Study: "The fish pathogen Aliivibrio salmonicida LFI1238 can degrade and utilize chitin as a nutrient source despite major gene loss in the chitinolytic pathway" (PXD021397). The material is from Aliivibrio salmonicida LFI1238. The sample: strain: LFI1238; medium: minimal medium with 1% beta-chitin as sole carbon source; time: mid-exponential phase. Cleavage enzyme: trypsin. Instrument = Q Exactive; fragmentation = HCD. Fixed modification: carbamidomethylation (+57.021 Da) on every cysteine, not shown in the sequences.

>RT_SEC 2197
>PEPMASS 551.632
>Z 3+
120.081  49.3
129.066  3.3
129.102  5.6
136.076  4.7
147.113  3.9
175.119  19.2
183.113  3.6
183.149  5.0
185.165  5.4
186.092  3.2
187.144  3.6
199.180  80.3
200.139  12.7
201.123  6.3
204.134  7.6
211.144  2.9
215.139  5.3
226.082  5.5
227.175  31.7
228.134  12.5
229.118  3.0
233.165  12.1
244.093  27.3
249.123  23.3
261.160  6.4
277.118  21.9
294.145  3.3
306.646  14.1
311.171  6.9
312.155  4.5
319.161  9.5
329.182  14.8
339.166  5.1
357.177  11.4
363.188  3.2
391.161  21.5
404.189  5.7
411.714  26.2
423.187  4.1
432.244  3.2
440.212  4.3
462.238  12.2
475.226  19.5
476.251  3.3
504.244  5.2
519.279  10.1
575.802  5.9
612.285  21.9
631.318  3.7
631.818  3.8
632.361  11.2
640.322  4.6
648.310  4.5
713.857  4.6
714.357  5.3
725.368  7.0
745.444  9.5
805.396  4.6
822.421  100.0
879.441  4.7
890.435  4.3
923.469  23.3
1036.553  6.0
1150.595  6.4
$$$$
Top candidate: ILFENLTPLHANDR (very high, 99%)
Modified residues: none
Molecular formula: C74H117N21O22
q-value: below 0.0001
Precursor neutral mass: 1651.874 Da
Peak identities: 120.081: Imm-F, 175.119: y1+, 183.149: int. PL-CO, 187.144: int. LT-CO, 199.180: a2+, 200.139: int. NL-CO, 211.144: int. PL, 215.139: int. LT, 226.082: int. EN-H2O, 227.175: b2+, 228.134: int. NL, 233.165: int. LF-CO, 244.093: int. EN, 249.123: int. FE-CO, 261.160: int. LF, 277.118: int. FE, 306.646: y5++, 311.171: int. NLT-H2O, 329.182: int. NLT, 339.166: int. ENL-H2O, 357.177: int. ENL, 363.188: y6++, 391.161: int. FEN, 404.189: y3+, 411.714: y7++, 462.238: y8++, 475.226: y4+, 504.244: int. LFEN, 575.802: y10++, 612.285: y5+, 631.318: y11-H2O++, 631.818: y11-H2O++ iso1, 640.322: y11++, 648.310: int. PLHAND, 713.857: y12++, 714.357: y12++ iso1, 725.368: y6+, 805.396: y7-NH3+, 822.421: y7+, 923.469: y8+, 1036.553: y9+, 1150.595: y10+